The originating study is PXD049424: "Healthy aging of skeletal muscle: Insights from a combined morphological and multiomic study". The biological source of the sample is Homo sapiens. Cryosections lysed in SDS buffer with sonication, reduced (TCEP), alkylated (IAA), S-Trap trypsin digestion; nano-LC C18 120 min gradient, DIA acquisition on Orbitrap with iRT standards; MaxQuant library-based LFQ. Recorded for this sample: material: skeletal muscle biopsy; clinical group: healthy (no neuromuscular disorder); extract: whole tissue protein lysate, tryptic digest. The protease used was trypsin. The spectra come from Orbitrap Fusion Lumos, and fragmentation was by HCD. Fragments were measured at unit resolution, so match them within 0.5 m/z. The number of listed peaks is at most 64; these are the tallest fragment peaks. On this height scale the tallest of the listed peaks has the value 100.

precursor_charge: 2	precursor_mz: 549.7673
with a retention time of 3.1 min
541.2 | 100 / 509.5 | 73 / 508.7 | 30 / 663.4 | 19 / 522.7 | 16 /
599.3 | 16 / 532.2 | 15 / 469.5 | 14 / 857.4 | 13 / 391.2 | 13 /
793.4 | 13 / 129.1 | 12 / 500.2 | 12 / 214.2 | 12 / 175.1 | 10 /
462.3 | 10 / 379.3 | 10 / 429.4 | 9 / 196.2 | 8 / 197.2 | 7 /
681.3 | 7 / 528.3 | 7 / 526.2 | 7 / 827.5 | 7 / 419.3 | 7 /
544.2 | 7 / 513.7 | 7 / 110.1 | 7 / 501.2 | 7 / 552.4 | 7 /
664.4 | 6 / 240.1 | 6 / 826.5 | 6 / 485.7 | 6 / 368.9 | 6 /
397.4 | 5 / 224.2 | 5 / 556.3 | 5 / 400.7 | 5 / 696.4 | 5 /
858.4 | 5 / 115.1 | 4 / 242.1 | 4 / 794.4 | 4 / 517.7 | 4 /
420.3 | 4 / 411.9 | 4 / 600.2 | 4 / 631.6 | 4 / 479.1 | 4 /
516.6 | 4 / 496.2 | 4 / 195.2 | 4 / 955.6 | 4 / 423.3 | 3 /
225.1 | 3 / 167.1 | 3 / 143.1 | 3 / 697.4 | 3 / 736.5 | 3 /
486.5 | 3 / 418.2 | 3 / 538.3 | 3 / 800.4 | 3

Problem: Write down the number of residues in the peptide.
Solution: Its length is 9 residues.

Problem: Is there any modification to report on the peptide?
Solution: Yes. Modification entry: oxidation on M6.

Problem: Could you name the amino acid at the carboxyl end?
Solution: Arginine, written R.

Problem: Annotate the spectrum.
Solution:
175.1	y(1) +R
379.3	y(3) +GF
526.2	y(4) +M(+15.99)
663.4	y(5) +H
800.4	y(6) +H
857.4	y(7) +G
429.4	y(7)++
242.1	b(2) +QL
224.2	b(2)-H2O
418.2	b(4)-H2O
419.3	b(4)-NH3
556.3	b(5)-NH3
214.2	a(2)
541.2	prec-H2O++
110.1	imm. H
664.4	y(5) iso1
858.4	y(7) iso1

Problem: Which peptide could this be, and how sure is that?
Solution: QLGHHM(+15.99)GFR
Estimated confidence: 99%

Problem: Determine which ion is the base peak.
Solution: m/z 541.2 is labelled prec-H2O++, which refers to the whole peptide after loss of water.

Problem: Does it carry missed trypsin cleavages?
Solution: No site was missed.

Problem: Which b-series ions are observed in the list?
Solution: b2.

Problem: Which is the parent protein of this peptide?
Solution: Nebulin (NEB, P20929), residues 4259 to 4267.